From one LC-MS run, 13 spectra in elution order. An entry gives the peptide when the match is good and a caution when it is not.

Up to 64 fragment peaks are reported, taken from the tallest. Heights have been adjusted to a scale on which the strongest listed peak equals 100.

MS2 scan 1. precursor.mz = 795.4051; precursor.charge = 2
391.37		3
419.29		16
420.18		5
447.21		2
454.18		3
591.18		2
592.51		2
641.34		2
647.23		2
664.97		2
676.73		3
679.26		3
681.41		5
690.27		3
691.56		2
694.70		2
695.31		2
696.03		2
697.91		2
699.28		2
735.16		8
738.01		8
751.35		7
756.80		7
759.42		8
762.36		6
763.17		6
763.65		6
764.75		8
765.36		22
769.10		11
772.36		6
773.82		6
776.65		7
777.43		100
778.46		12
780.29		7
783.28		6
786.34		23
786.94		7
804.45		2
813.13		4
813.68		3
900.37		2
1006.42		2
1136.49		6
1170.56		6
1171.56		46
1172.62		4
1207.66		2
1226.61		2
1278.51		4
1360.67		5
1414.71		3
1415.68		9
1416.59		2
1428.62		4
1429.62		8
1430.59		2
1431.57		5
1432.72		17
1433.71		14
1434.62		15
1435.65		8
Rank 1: not identified

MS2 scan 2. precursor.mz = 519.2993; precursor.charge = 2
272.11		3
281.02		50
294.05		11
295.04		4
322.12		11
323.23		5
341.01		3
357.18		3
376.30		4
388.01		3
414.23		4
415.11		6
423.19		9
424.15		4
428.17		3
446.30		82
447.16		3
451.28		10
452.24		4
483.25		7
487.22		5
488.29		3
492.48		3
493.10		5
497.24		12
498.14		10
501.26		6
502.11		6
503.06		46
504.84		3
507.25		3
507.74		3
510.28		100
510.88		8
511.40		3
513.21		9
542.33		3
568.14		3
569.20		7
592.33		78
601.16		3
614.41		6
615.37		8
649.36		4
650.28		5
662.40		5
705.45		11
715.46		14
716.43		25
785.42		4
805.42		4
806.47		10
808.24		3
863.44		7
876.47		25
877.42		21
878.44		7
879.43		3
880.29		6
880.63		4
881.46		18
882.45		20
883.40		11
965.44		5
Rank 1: [+304.2071]-ATDLTGR (likely, 75%); or anything else (unlikely, 25%)
Assigned peaks: {"281.02": "y5++", "376.30": "b1+", "446.30": "y4+", "447.16": "y4+ isotope", "510.28": "p-H2O++", "592.33": "b3+", "662.40": "y6+", "705.45": "b4+", "806.47": "b5+", "863.44": "b6+"}

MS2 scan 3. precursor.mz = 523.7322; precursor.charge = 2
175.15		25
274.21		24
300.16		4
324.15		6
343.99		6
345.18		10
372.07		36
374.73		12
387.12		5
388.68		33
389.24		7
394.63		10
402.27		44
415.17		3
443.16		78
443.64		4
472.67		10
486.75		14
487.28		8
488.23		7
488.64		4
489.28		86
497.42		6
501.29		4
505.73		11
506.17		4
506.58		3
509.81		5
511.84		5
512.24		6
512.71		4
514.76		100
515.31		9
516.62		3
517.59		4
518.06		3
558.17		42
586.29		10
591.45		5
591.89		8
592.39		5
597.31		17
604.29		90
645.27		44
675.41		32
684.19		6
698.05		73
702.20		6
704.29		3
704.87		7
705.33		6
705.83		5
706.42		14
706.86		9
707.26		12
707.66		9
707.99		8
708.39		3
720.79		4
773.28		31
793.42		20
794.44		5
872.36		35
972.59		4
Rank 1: no confident match

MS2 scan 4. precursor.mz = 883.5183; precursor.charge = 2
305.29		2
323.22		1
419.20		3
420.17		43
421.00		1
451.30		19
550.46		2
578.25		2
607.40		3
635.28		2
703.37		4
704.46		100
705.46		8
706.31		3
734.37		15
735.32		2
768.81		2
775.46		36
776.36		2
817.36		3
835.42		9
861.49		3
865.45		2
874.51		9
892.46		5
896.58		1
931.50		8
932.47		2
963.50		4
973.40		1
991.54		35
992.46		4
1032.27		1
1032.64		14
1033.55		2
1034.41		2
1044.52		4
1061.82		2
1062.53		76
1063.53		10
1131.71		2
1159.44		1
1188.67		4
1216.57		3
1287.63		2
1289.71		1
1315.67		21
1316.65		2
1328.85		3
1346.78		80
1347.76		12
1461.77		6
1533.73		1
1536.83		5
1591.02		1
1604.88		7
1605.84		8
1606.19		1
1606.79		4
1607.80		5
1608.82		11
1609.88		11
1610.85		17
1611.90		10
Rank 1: none found

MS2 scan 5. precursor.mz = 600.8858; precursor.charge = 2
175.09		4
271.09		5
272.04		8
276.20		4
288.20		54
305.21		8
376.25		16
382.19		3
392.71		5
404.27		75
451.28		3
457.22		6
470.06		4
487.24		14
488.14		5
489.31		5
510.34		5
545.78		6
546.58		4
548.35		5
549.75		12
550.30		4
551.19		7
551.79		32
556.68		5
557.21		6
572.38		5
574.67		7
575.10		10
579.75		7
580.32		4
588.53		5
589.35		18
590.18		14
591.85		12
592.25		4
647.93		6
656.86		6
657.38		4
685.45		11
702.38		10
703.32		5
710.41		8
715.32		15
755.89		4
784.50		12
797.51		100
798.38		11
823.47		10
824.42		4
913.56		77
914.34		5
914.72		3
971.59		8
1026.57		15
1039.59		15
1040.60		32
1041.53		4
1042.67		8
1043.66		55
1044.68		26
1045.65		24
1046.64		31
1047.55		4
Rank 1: [+304.2071]-VPALVEIR (probable, 90%)
Assigned peaks: {"175.09": "y1+", "271.09": "y2-NH3+", "288.20": "y2+", "376.25": "a1+", "404.27": "b1+", "572.38": "b3+", "591.85": "p-H2O++", "685.45": "b4+", "784.50": "b5+", "797.51": "y7+", "798.38": "y7+ isotope", "913.56": "b6+", "1026.57": "b7+"}

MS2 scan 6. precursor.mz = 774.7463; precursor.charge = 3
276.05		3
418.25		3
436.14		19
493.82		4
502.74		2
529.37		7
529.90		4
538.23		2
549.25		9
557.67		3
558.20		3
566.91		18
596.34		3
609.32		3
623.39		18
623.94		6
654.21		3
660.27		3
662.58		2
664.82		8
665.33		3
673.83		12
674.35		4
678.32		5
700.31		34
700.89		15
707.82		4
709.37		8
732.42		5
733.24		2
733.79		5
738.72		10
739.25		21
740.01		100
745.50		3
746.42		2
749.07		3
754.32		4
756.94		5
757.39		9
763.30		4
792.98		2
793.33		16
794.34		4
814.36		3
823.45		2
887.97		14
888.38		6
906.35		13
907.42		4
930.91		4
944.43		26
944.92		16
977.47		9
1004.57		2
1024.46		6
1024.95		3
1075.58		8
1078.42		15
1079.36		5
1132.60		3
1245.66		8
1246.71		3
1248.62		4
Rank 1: not identified

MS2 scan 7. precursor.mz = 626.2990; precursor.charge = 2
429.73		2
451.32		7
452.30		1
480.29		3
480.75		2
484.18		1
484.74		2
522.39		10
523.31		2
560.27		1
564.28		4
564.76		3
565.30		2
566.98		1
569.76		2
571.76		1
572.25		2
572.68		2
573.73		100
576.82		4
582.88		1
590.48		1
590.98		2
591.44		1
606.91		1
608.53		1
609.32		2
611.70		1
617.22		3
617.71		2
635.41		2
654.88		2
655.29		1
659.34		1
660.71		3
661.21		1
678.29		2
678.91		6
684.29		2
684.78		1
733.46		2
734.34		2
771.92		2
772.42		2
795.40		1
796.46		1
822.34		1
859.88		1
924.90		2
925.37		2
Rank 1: no confident match

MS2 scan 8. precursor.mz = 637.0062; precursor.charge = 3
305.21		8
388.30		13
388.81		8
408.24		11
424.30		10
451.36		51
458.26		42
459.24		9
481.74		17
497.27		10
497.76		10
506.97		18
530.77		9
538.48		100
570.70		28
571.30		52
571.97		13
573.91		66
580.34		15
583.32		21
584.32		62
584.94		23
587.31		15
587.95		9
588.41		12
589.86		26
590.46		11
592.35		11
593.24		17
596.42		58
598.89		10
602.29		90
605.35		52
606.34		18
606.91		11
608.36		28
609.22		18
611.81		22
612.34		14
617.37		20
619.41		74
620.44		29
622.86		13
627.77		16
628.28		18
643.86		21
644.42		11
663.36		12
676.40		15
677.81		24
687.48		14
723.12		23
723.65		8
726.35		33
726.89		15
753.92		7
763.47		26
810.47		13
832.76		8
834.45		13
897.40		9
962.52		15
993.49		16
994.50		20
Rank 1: [+304.2071]-AAESLADLASAFPEGR (probable, 90%)
Assigned peaks: {"458.26": "y4+", "459.24": "y4+ isotope", "538.48": "b8++", "573.91": "b9++", "587.31": "y5-H2O+", "605.35": "y5+", "606.34": "y5+ isotope", "617.37": "b10++", "663.36": "b4+", "676.40": "y6+", "726.35": "b12++", "763.47": "y7+", "834.45": "y8+", "962.52": "b7+"}

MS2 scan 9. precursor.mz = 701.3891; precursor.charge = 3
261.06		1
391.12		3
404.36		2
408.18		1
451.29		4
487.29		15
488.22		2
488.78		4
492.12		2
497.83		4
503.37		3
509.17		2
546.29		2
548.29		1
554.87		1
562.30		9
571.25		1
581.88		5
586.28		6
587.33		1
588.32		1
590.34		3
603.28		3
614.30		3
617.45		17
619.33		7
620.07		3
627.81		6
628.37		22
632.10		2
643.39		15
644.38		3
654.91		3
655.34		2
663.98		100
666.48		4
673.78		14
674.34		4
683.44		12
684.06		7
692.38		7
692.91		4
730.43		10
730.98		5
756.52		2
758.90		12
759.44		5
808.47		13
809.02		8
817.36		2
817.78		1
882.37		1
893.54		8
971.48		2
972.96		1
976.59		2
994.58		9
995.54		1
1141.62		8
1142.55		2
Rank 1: unassigned

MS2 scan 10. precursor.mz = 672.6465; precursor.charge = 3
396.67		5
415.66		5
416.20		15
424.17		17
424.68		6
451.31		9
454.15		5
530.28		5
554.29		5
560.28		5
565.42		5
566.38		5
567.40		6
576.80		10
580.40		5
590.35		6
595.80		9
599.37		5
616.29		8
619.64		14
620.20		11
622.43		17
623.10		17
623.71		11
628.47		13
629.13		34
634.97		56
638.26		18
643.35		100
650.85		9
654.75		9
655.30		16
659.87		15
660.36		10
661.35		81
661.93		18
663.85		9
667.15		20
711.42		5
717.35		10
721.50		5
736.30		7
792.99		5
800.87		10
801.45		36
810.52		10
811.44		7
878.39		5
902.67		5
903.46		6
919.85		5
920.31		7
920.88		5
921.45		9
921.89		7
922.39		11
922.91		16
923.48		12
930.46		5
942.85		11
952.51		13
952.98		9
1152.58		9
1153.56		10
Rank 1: unassigned

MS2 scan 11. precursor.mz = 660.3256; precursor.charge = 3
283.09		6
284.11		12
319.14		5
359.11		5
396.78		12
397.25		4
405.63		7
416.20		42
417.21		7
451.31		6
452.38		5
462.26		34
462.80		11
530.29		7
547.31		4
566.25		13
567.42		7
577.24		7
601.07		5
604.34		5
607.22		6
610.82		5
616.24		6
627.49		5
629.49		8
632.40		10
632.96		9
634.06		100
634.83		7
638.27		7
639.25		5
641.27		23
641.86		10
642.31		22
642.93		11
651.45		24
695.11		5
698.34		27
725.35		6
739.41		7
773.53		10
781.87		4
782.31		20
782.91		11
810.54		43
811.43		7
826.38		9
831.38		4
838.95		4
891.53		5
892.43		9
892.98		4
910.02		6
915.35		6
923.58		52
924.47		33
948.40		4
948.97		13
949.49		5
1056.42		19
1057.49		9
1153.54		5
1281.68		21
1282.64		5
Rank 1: not identified

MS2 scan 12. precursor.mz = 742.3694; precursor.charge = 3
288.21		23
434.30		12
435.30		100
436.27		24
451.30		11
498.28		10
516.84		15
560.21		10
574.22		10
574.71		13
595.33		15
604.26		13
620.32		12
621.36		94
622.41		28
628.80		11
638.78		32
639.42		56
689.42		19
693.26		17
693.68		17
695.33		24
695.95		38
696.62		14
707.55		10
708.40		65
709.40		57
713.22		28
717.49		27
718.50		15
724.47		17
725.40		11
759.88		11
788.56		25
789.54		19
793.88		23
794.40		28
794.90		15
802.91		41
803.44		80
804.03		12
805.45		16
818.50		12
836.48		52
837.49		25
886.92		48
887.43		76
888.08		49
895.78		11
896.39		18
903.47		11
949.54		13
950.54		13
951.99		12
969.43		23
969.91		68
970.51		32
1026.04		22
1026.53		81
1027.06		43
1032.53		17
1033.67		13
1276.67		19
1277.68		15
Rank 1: no reliable match

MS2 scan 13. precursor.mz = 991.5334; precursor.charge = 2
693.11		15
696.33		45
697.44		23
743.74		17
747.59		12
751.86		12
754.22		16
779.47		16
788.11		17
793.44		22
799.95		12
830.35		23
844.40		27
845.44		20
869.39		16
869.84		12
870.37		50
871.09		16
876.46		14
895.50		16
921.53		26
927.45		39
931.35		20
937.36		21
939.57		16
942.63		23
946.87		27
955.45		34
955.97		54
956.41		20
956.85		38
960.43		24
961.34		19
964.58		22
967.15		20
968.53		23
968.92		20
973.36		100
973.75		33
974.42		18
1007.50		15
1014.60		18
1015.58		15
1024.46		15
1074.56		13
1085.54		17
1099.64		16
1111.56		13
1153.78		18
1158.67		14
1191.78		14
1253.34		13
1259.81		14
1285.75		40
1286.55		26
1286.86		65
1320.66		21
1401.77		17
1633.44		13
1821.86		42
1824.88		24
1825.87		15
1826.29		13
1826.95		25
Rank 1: no reliable match

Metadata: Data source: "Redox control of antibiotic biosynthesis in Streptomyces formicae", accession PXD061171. Material from Streptomyces formicae was analysed. Biomass from SFM agar (5 days, cellophane) lysed in SDS, chloroform/methanol precipitation, trypsin digestion in SDC, TMT16plex labelling, pooled, high-pH reversed-phase fractionation, LC-MS/MS on Orbitrap Eclipse. Sample details: material: whole-cell biomass; medium: SFM agar; time: 5 days growth. Digested with trypsin. Instrument: Orbitrap Eclipse, CID. Fragments were measured at unit resolution, so match them within 0.5 m/z.